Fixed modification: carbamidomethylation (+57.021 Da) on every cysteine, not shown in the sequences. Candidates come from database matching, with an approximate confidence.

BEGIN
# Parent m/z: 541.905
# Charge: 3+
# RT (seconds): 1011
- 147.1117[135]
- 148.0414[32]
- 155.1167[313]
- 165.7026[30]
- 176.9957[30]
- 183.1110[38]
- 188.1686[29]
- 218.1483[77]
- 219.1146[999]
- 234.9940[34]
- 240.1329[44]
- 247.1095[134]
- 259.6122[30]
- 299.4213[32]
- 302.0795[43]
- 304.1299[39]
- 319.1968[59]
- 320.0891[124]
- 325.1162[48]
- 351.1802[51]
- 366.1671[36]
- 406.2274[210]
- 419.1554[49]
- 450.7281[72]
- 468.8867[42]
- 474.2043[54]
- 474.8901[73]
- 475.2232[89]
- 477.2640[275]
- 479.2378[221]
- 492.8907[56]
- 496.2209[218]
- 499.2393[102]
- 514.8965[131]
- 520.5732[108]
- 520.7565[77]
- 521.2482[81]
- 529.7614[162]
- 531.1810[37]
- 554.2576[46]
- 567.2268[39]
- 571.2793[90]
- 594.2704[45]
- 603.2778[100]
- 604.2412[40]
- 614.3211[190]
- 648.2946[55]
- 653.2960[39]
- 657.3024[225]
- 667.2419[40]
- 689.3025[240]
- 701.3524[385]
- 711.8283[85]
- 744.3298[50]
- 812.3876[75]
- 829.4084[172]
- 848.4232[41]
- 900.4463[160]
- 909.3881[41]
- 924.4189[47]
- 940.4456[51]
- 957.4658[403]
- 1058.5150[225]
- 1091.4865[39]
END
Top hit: M[+15.9949]VGDM[+15.9949]TGAQSHASTAK (high)
PTMs: oxidation on M1 and oxidation on M5
Chemical formula: C63H106N20O26S2
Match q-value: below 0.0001
Organism: Mus musculus
Order not fixed by the main ion series: none
Fragment assignments: a2 at 219.1146, y10 at 957.4658, y7 at 701.3524, y5 at 477.2640, y14++ at 689.3025, y11 at 1058.5150, y14-CH4SO++ at 657.3024, y10++ at 479.2378, y4 at 406.2274, y6 at 614.3211, y8 at 829.4084, y11++ at 529.7614, y9 at 900.4463, y1 at 147.1117, b2 at 247.1095, int. GDM[+15.9949] at 320.0891, prec-CH4SO+++ at 520.5732, y12++ at 603.2778, y12-CH4SO++ at 571.2793, y11-NH3++ at 521.2482, y2 at 218.1483, y11-H2O++ at 520.7565, y8-NH3 at 812.3876, y9++ at 450.7281, y3 at 319.1968, y15+++ at 492.8907, y7++ at 351.1802, y10-NH3 at 940.4456, b4 at 419.1554, y12-H2O++ at 594.2704, b3-CH4SO at 240.1329, b6 at 667.2419, b3 at 304.1299, b2-CH4SO at 183.1110

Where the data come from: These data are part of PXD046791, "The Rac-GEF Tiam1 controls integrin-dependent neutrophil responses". The sample is from Mus musculus. Conditions of this sample: material: neutrophils; treatment: fMLP; bait GST-Rac1-G15A; extract: GST-Rac1-G15A pull-down, high-pH reversed-phase fractions. The protease here was trypsin. Fragmentation by HCD; spectra measured on Orbitrap Fusion Lumos.